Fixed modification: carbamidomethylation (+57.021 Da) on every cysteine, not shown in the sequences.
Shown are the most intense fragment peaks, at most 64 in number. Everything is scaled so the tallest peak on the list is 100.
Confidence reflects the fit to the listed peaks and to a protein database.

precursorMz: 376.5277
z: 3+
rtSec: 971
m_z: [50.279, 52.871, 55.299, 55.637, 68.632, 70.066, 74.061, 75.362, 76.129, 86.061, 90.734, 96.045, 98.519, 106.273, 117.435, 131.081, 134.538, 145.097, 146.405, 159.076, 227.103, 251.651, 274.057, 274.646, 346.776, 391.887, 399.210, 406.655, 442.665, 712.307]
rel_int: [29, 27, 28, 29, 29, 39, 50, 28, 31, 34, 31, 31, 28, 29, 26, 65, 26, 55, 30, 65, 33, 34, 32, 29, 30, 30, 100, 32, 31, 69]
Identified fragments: 74.061 y1²⁺, 399.210 y7²⁺, 159.076 b2, 131.081 a2, 70.066 immonium P
Putative peptide: GTTAPELHSSK
Assignment confidence: probable
Chemical formula: C47H78N14O18 | Cleavages seen: 3 of 10 | Order not shown by the fragments: G1-T2, T3-A4, P5-S10

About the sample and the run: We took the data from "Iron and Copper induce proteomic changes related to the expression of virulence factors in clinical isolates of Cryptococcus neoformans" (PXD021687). The analysed material came from Cryptococcus neoformans VNI. The sample: strain: clinical isolate 2807 (VNI); material: cytoplasmic protein extract of yeast cells; medium: minimal medium. Digestion enzyme: trypsin. The peptides were measured on Q Exactive HF.